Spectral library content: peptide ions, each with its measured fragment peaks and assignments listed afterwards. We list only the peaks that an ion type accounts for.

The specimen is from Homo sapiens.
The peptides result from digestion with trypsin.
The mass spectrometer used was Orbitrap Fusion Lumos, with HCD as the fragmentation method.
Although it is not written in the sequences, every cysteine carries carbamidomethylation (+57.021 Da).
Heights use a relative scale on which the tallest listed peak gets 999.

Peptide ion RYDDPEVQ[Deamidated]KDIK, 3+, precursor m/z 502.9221
129.103	424	y(1)-H2O
130.087	139	y(1)-NH3
136.077	180	immonium Y
147.114	220	y(1)
199.109	59	internal-PE-CO
227.104	53	internal-PE
244.131	50	internal-KD
260.199	402	y(2)
373.174	74	internal-Q[Deamidated]KD
435.203	147	b(3)
472.242	90	internal-VQ[Deamidated]KD
479.269	77	y(8)++
486.262	155	internal-EVQ[Deamidated]K
533.199	44	b(4)-NH3
550.230	999	b(4)
615.279	59	b(10)-H2O++
624.287	232	b(10)++
632.365	116	y(5)
647.284	151	b(5)
698.338	70	internal-PEVQ[Deamidated]KD
731.437	208	y(6)
748.329	58	a(6)
776.327	337	b(6)
875.396	90	b(7)
1004.442	100	b(8)
Conf.: 99%

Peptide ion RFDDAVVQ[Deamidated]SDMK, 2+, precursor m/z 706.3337
104.053	46	immonium M
120.081	25	immonium F
129.103	208	y(1)-H2O
130.087	124	y(1)-NH3
147.114	282	y(1)
229.119	47	internal-VQ[Deamidated]
260.144	49	y(2)-H2O
278.156	464	y(2)
304.179	25	b(2)
314.099	27	internal-Q[Deamidated]SD-H2O
332.111	41	internal-Q[Deamidated]SD
393.186	54	y(3)
419.207	143	b(3)
431.180	27	internal-VQ[Deamidated]SD
466.732	32	b(8)++
480.216	123	y(4)
517.207	45	b(4)-NH3
534.235	308	b(4)
591.247	38	y(5)-H2O
605.271	129	b(5)
609.264	77	y(5)
676.350	86	a(6)
687.317	60	b(6)-NH3
697.333	50	parent-H2O++
697.824	67	parent-NH3++
704.343	371	b(6)
708.326	65	y(6)
775.417	101	a(7)
803.414	259	b(7)
878.439	67	y(8)
904.464	82	a(8)
915.424	34	b(8)-NH3
932.457	246	b(8)
991.488	23	a(9)
993.459	40	y(9)
1019.484	60	b(9)
1116.511	48	b(10)-H2O
1117.493	97	b(10)-NH3
1134.517	999	b(10)
1237.559	38	y(11)-H2O
1265.565	117	b(11)
Conf.: 99%